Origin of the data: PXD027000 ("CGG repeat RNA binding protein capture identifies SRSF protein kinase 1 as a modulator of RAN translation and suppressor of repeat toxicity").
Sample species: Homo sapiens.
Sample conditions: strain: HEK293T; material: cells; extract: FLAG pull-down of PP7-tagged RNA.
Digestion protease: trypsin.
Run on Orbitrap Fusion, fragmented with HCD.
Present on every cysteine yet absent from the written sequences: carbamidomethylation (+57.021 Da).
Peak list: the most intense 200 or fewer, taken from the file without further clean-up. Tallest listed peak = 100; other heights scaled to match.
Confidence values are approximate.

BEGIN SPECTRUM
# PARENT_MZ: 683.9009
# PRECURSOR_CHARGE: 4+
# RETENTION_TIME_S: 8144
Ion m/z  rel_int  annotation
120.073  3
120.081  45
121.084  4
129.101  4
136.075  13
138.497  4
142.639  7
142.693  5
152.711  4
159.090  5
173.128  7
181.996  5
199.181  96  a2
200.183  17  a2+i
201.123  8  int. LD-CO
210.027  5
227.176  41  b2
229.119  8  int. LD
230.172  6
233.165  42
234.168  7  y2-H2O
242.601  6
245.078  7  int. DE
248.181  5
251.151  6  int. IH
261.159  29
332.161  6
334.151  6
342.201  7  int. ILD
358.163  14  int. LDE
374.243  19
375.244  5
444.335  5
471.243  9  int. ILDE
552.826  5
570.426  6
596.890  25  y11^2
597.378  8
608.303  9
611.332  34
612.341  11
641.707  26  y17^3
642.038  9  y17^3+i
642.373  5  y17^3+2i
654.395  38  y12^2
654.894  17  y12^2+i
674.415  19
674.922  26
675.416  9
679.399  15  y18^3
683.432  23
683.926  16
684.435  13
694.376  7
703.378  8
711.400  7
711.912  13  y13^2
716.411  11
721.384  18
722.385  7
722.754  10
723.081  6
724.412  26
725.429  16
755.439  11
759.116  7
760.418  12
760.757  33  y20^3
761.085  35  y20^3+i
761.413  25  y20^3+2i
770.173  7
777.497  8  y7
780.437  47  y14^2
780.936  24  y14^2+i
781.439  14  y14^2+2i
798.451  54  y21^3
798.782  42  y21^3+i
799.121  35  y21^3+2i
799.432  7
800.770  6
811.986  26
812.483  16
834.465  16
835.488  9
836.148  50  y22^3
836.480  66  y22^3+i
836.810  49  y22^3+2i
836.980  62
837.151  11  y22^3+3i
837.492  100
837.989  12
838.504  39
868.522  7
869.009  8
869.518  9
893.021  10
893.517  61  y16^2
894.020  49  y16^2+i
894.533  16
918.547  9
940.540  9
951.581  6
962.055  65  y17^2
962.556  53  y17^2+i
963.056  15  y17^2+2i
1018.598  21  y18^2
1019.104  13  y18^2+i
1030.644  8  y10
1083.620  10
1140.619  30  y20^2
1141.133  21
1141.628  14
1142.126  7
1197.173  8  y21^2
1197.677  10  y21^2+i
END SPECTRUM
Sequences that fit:
1. LIILDEIHLLHDDR[Label:13C(6)]GPVLEALVAR[Label:13C(6)] (prob. 99%)
Protein: U5 small nuclear ribonucleoprotein 200 kDa helicase (SNRNP200, O75643) | Location: 611-634 | Protein's organism: Homo sapiens | Neutral mass: 2731.574 Da